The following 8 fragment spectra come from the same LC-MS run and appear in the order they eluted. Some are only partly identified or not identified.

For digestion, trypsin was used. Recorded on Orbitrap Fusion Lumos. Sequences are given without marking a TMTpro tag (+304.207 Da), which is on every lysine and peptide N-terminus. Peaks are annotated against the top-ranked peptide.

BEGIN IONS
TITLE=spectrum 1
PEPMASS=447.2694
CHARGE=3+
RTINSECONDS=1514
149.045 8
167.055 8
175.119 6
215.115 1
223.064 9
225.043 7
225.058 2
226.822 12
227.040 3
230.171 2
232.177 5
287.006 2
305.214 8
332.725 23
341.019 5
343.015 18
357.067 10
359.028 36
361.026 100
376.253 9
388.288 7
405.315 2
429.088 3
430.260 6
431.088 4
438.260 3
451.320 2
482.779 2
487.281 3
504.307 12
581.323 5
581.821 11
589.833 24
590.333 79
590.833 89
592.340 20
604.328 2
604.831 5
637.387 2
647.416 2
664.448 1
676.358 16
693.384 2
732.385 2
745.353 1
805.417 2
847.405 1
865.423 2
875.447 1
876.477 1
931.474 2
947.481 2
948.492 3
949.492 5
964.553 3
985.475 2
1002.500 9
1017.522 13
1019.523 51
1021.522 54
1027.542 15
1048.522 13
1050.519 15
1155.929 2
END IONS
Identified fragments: none made
Possible peptides: no confident match

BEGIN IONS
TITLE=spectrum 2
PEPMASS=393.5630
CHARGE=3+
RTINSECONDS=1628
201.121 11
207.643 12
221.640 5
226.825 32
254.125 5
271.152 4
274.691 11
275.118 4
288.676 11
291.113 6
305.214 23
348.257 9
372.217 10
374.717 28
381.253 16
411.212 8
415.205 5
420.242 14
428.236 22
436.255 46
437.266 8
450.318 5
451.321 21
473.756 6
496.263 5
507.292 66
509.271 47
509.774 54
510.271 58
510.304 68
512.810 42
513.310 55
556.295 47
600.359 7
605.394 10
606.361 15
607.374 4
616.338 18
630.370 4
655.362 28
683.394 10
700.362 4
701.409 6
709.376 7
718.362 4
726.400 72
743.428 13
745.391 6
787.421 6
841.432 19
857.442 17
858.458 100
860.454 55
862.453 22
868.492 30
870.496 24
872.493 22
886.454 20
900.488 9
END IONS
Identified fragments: none made
Possible peptides: no reliable match

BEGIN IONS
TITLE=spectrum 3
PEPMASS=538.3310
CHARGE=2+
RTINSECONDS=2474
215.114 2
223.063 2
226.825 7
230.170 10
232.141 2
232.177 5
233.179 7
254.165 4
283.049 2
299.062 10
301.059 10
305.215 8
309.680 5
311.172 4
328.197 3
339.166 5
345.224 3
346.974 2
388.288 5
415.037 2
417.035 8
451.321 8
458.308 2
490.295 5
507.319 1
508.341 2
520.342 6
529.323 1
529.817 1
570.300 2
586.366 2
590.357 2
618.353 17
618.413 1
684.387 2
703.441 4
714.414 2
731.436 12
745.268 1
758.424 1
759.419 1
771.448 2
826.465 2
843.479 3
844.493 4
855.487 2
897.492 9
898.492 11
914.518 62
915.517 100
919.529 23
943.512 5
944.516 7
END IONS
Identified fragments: 232.141 [y2 +GR] | 345.224 [y3 +I] | 458.308 [y4 +L] | 586.366 [y5 +Q] | 490.295 [b2 +GQ] | 618.353 [b3 +Q] | 731.436 [b4 +L] | 215.114 [y2-17] | 328.197 [y3-17] | 590.357 [a3] | 703.441 [a4] | 529.323 [p-18(2+)] | 529.817 [p-17(2+)] | 305.215 [whole tag]
Possible peptides: {"GQQLIGR": 0.80}

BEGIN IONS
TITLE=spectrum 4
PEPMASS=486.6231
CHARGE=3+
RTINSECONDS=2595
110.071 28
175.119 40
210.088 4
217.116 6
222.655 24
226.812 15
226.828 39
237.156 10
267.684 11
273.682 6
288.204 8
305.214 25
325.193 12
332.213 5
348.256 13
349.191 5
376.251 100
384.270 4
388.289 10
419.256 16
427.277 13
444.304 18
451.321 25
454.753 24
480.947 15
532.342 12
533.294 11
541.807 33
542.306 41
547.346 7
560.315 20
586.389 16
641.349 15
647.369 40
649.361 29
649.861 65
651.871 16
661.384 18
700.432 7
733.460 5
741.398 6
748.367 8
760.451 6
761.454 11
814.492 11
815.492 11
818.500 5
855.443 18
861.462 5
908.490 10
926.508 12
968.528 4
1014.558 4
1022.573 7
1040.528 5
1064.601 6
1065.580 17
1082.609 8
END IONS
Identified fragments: 175.119 [y1 +R] | 444.304 [y3 +LR] | 222.655 [y3(2+)] | 1082.609 [y9] | 541.807 [y9(2+)] | 376.251 [b1 +A] | 586.389 [b3 +PL] | 700.432 [b4 +N] | 1014.558 [b7 +QAD] | 427.277 [y3-17] | 542.306 [y4-17] | 741.398 [y6-17] | 855.443 [y7-17] | 968.528 [y8-17] | 1064.601 [y9-18] | 1065.580 [y9-17] | 533.294 [y9-17(2+)] | 348.256 [a1] | 480.947 [p-17(3+)] | 305.214 [whole tag]
Possible peptides: {"APLNQADLRR": 0.55}

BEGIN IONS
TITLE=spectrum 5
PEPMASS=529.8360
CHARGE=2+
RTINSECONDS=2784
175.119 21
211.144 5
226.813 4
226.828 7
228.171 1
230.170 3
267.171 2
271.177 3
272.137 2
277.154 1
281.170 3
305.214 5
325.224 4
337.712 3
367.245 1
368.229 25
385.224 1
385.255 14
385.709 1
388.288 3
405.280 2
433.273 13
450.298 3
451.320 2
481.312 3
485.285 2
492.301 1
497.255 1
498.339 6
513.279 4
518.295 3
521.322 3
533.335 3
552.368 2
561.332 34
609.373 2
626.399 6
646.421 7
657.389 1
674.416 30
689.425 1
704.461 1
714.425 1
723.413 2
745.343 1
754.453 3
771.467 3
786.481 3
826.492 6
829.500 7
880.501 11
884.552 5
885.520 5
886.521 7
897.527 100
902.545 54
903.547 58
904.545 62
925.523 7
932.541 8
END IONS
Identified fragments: 175.119 [y1 +R] | 385.255 [y3 +PL] | 626.399 [y6 +IGA] | 433.273 [b1 +Q] | 674.416 [b4 +IGA] | 771.467 [b5 +P] | 884.552 [b6 +L] | 271.177 [y2-17] | 367.245 [y3-18] | 368.229 [y3-17] | 609.373 [y6-17] | 657.389 [b4-17] | 405.280 [a1] | 646.421 [a4] | 521.322 [p-17(2+)] | 305.214 [whole tag]
Possible peptides: {"QIGAPLR": 0.30}

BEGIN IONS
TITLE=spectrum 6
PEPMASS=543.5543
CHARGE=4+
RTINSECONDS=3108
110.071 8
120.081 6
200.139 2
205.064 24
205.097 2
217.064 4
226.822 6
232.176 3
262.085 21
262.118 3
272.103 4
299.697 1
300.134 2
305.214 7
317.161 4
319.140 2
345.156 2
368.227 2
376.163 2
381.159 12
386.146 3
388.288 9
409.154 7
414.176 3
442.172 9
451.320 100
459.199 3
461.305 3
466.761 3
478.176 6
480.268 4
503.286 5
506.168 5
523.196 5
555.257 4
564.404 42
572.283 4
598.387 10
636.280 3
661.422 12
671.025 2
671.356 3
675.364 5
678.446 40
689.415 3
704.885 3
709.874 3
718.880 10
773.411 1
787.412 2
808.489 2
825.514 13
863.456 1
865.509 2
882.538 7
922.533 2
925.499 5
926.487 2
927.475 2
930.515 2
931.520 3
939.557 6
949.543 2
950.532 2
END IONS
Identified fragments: 451.320 [y1 +K] | 598.387 [y2 +F] | 299.697 [y2(2+)] | 368.227 [y3(2+) +H] | 675.364 [b9(2+)] | 718.880 [b10(2+) +S] | 787.412 [b11(2+) +H] | 709.874 [b10-18(2+)] | 110.071 [imm H] | 120.081 [imm F] | 305.214 [whole tag]
Possible peptides: {"TITIRDESESHFK": 0.25}

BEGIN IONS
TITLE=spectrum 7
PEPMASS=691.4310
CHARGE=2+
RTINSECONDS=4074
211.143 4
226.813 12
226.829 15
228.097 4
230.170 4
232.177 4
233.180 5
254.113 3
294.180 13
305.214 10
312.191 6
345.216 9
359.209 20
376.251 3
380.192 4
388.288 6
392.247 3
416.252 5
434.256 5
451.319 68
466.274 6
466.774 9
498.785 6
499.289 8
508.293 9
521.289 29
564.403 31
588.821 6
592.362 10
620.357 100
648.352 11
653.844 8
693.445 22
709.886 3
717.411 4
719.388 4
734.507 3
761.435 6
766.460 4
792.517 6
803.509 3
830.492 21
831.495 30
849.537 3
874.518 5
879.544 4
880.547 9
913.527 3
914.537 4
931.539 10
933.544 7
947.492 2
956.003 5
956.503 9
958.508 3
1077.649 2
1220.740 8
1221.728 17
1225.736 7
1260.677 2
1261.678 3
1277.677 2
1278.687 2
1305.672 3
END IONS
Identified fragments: 451.319 [y1 +K] | 734.507 [y4 +ILG] | 849.537 [y5 +D] | 434.256 [b1 +E] | 648.352 [b3 +VD] | 761.435 [b4 +I] | 874.518 [b5 +L] | 931.539 [b6 +G] | 913.527 [b6-18] | 620.357 [a3] | 305.214 [whole tag] | 914.537 [b6-18 13C]
Possible peptides: {"EVDILGK": 0.75}
Likely interfering peptide: SEVPLTTSASVEIK/3 at m/z 690.40, with 521.289 [b2] | 564.403 [y2] | 693.445 [y3] | 717.411 [b4] | 792.517 [y4] | 830.492 [b5] | 879.544 [y5]

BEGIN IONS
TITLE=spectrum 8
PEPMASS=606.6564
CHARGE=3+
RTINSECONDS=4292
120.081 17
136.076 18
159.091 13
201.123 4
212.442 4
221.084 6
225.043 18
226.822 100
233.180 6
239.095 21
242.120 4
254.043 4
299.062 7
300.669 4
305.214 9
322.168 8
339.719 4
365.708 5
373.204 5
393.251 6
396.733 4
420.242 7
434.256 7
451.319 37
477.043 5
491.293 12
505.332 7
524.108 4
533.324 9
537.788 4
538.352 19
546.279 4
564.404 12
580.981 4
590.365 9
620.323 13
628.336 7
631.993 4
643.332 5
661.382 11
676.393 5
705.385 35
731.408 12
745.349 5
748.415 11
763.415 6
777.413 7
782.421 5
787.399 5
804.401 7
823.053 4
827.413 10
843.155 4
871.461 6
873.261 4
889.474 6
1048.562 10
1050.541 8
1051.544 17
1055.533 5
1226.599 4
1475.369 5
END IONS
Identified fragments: 451.319 [y1 +K] | 538.352 [y2 +S] | 782.421 [y4 +DE] | 491.293 [b1 +W] | 590.365 [b2 +V] | 705.385 [b3 +D] | 889.474 [b5 +PS] | 871.461 [b5-18] | 120.081 [imm F] | 159.091 [imm W] | 305.214 [whole tag]
Possible peptides: {"WVDPSFDESK": 0.95}
Modified residues: only the fixed ones
Chemical formula: C71[13C]14H126N14[15N]4O25
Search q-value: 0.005